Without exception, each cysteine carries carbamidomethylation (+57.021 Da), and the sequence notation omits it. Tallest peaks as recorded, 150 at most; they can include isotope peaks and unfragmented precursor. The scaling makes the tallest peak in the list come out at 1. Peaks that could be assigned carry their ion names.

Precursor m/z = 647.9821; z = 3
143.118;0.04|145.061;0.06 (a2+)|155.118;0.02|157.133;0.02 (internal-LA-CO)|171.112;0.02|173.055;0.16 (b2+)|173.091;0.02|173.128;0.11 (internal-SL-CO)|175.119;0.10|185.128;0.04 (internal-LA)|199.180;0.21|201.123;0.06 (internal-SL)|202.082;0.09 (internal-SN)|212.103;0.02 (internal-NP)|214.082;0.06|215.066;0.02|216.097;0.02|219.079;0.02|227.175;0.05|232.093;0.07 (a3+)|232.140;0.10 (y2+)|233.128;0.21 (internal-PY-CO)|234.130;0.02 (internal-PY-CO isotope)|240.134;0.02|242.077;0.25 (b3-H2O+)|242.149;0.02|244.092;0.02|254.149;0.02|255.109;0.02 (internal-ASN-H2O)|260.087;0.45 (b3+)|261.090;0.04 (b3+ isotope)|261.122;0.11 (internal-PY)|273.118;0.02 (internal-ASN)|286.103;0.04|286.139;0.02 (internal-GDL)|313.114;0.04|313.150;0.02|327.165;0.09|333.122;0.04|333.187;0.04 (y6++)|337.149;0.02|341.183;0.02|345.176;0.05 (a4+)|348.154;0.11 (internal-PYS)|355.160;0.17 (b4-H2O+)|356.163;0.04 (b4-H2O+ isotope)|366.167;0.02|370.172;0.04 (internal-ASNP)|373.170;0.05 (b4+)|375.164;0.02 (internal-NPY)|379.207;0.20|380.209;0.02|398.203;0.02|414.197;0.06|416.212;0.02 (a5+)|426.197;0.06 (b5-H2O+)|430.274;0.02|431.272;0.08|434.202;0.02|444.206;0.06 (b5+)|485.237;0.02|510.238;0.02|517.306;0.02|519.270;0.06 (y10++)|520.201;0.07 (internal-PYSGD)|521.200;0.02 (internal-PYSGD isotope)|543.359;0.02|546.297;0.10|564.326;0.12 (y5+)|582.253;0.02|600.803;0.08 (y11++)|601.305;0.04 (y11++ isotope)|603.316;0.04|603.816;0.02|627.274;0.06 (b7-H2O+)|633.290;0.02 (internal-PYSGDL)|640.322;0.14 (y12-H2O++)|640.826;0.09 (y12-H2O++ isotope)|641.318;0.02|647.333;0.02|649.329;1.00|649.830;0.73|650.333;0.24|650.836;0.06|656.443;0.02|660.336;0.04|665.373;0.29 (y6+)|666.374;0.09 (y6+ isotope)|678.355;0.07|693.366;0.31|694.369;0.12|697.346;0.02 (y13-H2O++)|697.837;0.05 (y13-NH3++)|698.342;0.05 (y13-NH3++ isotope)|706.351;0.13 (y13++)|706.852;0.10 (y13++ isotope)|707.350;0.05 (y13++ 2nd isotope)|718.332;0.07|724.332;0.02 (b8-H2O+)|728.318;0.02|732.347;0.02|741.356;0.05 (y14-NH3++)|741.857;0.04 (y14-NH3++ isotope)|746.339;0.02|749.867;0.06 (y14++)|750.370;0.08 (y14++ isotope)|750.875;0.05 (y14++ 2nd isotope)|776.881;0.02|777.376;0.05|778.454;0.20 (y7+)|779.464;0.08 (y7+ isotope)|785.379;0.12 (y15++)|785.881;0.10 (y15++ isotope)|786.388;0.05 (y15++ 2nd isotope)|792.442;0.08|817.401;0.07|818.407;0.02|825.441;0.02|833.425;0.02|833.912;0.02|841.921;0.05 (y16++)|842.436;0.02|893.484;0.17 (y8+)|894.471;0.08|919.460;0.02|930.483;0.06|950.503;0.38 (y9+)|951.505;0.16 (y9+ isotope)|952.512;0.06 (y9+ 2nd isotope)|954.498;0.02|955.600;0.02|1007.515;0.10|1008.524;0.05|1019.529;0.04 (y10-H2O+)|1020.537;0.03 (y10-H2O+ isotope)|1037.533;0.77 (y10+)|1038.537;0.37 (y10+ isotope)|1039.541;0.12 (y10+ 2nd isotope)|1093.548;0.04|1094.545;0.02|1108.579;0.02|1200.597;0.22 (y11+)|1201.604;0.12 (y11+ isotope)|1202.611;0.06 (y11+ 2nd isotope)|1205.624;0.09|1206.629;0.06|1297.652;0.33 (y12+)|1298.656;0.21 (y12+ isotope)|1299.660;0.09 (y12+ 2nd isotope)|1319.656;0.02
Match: DGSLASNPYSGDLTKFGRG (99%)
Theoretical neutral mass: 1940.9228 Da
Precursor mass error: +0.8 ppm
Bonds covered: 14 of 18
From protein: Ubiquitin-associated protein 2-like (UBAP2L, Q14157)
Location: 850-868
Species: Homo sapiens
Precursor neutral mass: 1940.924 Da
Residues the ladder does not order: D1-G2, K15-G17, R18-G19

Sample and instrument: Species sampled: Homo sapiens. A COFRADIC protocol is applied to enrich ubiquitinated peptides from a native human Jurkat cell lysate and map endogenous ubiquitination sites without tagged ubiquitin or remnant antibodies. A single lysate was processed and its COFRADIC fractions were analysed separately by LC-MS/MS. Protein amino groups acetylated, ubiquitin removed by USP2 catalytic core, freed lysine amines chemically tagged; ubiquitinated peptides isolated by COFRADIC fractionation; LC-MS/MS on Q Exactive. Sample details: run type: fraction series; strain: Jurkat; material: cell lysate; extract: ubiquitinated peptides (COFRADIC enrichment); method: Q Exactive. MS/MS fragmentation: HCD.